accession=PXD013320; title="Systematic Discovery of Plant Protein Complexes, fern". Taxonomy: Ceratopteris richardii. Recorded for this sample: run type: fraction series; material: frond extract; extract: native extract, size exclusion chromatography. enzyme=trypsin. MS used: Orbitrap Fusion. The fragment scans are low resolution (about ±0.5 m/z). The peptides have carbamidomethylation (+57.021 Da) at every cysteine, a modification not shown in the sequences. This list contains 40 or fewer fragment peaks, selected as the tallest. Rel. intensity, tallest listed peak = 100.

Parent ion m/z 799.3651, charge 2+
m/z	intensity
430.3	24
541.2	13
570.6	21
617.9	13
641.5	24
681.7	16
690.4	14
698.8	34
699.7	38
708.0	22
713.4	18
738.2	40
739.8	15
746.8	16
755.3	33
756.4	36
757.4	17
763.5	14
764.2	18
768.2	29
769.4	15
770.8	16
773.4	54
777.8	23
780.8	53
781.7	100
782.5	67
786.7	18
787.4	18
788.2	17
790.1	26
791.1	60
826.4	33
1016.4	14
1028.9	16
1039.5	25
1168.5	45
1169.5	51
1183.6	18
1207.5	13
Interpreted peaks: 430.3 is b4 | 541.2 is b5-H2O | 641.5 is y11^2 | 698.8 is y12^2 | 738.2 is y6 | 755.3 is b7-H2O | 773.4 is b7 | 790.1 is parent-H2O^2 | 1039.5 is y9 | 1168.5 is y10
Sequence: DSNIEDVSSFEDLK
Match probability: 0.90
Modified residues: none
Cleavages seen: 6 of 13
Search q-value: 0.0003
Protein: proline--tRNA ligase (KP509_02G035100, A0A8T2VBU4)
Species: Ceratopteris richardii
Precursor neutral mass: 1596.716 Da
Order taken from the database: D1-S2, D6-V7, S9-K14